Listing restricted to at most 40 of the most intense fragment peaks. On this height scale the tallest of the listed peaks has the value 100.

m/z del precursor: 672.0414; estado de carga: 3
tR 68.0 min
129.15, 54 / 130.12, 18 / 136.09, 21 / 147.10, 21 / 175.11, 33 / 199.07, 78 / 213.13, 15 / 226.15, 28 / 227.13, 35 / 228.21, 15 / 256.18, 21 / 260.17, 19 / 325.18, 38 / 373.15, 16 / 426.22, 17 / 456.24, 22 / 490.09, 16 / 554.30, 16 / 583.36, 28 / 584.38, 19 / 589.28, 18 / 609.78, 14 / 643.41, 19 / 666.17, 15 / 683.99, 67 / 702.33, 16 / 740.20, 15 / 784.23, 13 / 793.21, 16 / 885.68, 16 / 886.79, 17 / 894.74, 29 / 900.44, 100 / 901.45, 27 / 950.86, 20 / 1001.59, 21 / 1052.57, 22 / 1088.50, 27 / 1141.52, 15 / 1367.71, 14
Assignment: LLEYEPKSEDQVPLLLK
Certainty: 99%
Not ruled out: n/a
Chemical formula: C93H152N20O29 | Mass error: -0.5 ppm | Protein match: Vacuolar protein sorting-associated protein 16 homolog (vps16.S, A0A1L8HBP7) | Residues: 535-551 | Precursor neutral mass: 2013.102 Da
What each peak is:
- y1-H2O+, 129.15
- immonium Y, 136.09
- y1+, 147.10
- a2+, 199.07
- b2+, 227.13
- y2+, 260.17
- y3+, 373.15
- y12+++, 456.24
- y5+, 583.36
- parent-H2O+++, 666.17
- y12++, 683.99
- y15-H2O++, 885.68
- y15++, 894.74
- y16++, 950.86
- y10+, 1141.52

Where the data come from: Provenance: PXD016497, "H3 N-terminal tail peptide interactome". The biological source of the sample is Xenopus laevis. Recorded for this sample: material: egg extract; extract: biotinylated H3.3 N-terminal tail peptide pull-down, streptavidin beads. Digestion was done with trypsin. Fragmentation: HCD; instrument: Orbitrap Fusion. Fragment masses are of low resolution, good to about 0.5 m/z.